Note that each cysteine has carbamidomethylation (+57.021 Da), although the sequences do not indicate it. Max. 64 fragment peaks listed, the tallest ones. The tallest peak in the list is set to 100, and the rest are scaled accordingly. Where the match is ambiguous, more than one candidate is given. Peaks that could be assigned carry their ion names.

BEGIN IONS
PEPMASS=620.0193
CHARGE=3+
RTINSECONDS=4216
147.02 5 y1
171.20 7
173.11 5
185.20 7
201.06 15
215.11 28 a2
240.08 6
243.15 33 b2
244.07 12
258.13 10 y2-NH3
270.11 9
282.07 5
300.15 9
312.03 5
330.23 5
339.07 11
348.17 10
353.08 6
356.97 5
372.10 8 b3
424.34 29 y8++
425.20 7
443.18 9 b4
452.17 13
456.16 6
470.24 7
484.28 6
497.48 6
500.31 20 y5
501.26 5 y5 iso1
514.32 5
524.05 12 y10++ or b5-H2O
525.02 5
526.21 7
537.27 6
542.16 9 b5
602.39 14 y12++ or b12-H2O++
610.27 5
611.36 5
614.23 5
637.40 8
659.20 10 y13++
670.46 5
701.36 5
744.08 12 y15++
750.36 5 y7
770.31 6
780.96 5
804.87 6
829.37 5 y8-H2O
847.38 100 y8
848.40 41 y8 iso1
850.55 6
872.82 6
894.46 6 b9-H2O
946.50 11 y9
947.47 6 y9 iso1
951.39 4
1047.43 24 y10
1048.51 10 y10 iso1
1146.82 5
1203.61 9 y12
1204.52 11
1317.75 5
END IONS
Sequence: LEEAVLGVTVPLHPGAQK
How sure: 0.99
PTMs: none; Molecular formula: C84H140N22O25; Precursor error: +0.0 ppm; Share of listed intensity explained: 61%; Backbone bonds with an ion: 11 of 17; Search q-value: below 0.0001; Protein: TRAP transporter solute receptor, TAXI family (HMPREF0389_00704, D6GPT1); Order not fixed by the main ion series: L1-E2, G7-V8, L12-H13, P14-Q17

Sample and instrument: The sample was obtained from Filifactor alocis. Experimental condition: material: cells; medium: fastidious anaerobe agar; time: 3 days; extract: tryptic digest (PreOmics iST). For digestion, trypsin was used. Acquired on Orbitrap Fusion with HCD. MS2 resolution: low (0.5 m/z tolerance).